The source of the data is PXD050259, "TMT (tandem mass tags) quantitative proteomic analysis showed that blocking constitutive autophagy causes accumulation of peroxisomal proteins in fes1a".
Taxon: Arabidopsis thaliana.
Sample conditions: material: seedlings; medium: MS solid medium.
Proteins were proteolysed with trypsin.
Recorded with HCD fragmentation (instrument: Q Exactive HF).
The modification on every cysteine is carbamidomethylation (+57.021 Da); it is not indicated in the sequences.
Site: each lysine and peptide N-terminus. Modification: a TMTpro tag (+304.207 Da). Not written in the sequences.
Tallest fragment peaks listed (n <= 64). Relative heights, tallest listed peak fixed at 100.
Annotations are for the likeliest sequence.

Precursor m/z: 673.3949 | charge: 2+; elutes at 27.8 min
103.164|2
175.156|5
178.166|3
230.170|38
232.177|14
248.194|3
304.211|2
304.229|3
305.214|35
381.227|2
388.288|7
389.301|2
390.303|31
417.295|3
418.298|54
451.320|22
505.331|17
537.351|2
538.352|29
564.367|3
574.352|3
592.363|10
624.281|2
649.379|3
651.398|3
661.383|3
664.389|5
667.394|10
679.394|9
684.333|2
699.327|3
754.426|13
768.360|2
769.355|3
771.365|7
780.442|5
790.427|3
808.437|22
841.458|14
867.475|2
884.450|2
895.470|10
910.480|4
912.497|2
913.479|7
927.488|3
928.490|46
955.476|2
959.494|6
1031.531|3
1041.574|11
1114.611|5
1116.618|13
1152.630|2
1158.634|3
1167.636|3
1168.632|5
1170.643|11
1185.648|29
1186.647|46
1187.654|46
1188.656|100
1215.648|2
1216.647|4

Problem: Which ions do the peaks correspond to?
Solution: 451.320 is y(1), 538.352 is y(2), 667.394 is y(3), 754.426 is y(4), 841.458 is y(5), 928.490 is y(6), 418.298 is b(1), 505.331 is b(2), 592.363 is b(3), 679.394 is b(4), 808.437 is b(5), 895.470 is b(6), 649.379 is y(3)-H2O, 910.480 is y(6)-H2O, 574.352 is b(3)-H2O, 661.383 is b(4)-H2O, 790.427 is b(5)-H2O, 390.303 is a(1), 564.367 is a(3), 651.398 is a(4), 780.442 is a(5), 867.475 is a(6), 664.389 is p-H2O(2+), 305.214 is cleaved tag

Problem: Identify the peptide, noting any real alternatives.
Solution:
1) ISSSESK (prob. 0.95)

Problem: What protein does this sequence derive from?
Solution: 22.0 kDa heat shock protein (HSP22.0, Q38806), residues 187 to 193 (shared; other genes: 3).

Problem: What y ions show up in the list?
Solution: y1, y2, y3, y4, y5 and y6.